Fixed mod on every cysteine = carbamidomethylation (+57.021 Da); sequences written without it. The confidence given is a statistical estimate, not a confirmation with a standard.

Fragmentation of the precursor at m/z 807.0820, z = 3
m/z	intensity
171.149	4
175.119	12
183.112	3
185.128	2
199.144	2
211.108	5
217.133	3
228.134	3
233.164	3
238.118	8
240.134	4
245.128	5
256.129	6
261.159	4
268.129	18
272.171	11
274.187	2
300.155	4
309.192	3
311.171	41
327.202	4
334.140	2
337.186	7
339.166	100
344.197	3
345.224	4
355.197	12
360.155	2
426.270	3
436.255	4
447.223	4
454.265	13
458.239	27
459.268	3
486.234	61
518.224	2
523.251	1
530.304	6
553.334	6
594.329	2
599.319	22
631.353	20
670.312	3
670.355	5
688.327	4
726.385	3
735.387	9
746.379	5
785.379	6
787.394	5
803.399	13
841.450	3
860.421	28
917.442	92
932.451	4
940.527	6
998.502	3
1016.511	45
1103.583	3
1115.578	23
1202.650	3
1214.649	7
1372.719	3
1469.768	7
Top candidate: Q(deam)VGAFLADFPGTVVVGGGDTANAVR (strong, 95%)
Molecular formula: C107H167N29O35; Calculated monoisotopic mass: 2418.2179 Da; Error: +2.6 ppm; Intensity explained: 81%; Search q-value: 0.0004; Organism: Coprothermobacter proteolyticus; Measured neutral mass: 2418.224 Da; Order not fixed by the main ion series: Q1-D8, G11-T12
Matched peaks: {"b4-H2O": 339.17, "y10": 917.44, "b5-H2O": 486.23, "y11": 1016.51, "y9": 860.42, "y12": 1115.58, "b6-H2O": 599.32, "y6": 631.35, "b3-H2O": 268.13, "b8": 803.40, "internal PGTVV": 454.27, "y1": 175.12, "internal PGTV": 355.20, "y16++": 735.39, "internal PGT-H2O": 238.12, "y13": 1214.65, "y16": 1469.77, "internal PGTVVV": 553.33, "internal PGT": 256.13, "y5": 530.30, "b8-H2O": 785.38, "b7-H2O": 670.36, "internal FP": 245.13, "b2-H2O": 211.11, "y7": 746.38, "internal LAD": 300.16, "internal FLAD": 447.22, "y3": 345.22, "internal FL": 261.16, "b9-H2O": 932.45, "internal VV-CO": 171.15, "internal FP-CO": 217.13, "internal VGA": 228.13, "y4": 459.27, "y15": 1372.72, "y16-H2O++": 726.39, "internal FL-CO": 233.16, "y11-H2O": 998.50, "y2": 274.19, "internal LA": 185.13, "internal DFP": 360.16, "internal ADF": 334.14, "internal VV": 199.14}

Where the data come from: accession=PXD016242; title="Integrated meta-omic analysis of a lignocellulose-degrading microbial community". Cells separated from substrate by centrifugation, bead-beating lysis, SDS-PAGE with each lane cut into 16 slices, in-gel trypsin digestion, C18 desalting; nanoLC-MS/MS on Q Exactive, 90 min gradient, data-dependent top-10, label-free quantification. Recorded for this sample: organism: SEM1b microbial consortium (Ruminiclostridium thermocellum, Coprothermobacter proteolyticus, Methanothermobacter thermautotrophicus and others); material: cells from culture; medium: spruce cellulose medium; time: 13 h. The peptides come from proteins digested with trypsin. Measured on Q Exactive (HCD).